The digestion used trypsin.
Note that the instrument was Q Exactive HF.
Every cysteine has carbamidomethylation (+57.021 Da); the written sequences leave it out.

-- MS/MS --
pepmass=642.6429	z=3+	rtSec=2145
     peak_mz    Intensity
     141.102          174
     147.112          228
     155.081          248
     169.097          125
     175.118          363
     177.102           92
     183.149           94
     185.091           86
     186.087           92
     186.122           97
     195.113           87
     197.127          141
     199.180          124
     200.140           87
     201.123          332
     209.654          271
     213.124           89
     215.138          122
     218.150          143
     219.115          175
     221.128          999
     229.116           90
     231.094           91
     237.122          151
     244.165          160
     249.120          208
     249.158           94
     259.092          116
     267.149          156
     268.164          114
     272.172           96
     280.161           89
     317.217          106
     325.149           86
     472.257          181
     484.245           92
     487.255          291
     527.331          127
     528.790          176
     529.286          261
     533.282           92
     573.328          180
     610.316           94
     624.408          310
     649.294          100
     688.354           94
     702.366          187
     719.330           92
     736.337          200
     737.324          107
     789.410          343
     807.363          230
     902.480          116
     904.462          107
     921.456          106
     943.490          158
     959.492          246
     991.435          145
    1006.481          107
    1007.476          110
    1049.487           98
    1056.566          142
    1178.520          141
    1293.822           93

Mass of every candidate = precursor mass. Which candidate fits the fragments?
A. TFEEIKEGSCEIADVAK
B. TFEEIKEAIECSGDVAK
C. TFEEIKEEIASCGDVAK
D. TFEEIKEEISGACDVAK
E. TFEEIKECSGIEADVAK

The answer is C.

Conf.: 99%
Assignments: y1 = 147.11, y2-H2O = 200.14, y2-NH3 = 201.12, y2 = 218.15, a2 = 221.13, b2 = 249.12, y3 = 317.22, y6(2+) = 325.15, y6 = 649.29, b12(2+) = 719.33, y7 = 736.34, y8 = 807.36, b8 = 1006.48, b8 M+1 = 1007.48, y10 = 1049.49, y11 = 1178.52